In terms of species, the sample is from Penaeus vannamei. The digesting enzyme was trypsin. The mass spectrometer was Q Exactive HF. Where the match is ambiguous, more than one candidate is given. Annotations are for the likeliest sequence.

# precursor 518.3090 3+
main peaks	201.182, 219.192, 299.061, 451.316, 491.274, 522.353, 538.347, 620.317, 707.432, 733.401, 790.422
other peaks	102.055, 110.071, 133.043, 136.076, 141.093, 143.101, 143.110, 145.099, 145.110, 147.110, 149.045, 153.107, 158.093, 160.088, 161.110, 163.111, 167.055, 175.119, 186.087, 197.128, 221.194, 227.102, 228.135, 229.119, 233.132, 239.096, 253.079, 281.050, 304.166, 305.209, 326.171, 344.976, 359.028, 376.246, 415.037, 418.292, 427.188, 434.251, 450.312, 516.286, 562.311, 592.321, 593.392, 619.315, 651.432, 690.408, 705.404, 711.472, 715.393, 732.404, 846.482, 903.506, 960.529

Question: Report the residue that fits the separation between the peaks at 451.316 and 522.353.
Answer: Gap of 71.037 observed, consistent with residue mass 71.037 for alanine (A).

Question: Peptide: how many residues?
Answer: The peptide is 9 residues long.

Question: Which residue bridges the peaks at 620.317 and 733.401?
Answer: Measured gap 113.084 versus residue mass 113.084: a match to leucine or isoleucine (L/I).

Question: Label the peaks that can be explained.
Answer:
* 102.055 = imm. E
* 158.093 = internal NA-CO
* 186.087 = internal NA
* 228.135 = internal IN
* 305.209 = cleaved tag
* 376.246 = b(1)
* 451.316 = y(1)
* 491.274 = b(2)
* 522.353 = y(2)
* 592.321 = a(3)
* 593.392 = y(3)
* 620.317 = b(3)
* 690.408 = y(4)-NH3
* 705.404 = a(4)
* 707.432 = y(4)
* 715.393 = b(4)-H2O
* 733.401 = b(4)
* 846.482 = b(5)
* 960.529 = b(6)

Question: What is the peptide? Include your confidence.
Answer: [iTRAQ8plex]-ADELINAAK[iTRAQ8plex]
Probability: 99%

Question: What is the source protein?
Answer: Small ribosomal subunit protein uS7 domain-containing protein (C7M84_023744, A0A423U2Y2), residues 180 to 188 (shared; other genes: 1).

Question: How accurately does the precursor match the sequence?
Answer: The expected m/z is 518.3100, making the error -1.9 ppm.

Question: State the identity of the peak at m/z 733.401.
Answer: The ion observed at m/z 733.401 is b(4). It represents the first 4 residues (ADEL), charge 1+.

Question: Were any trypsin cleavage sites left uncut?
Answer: None were missed.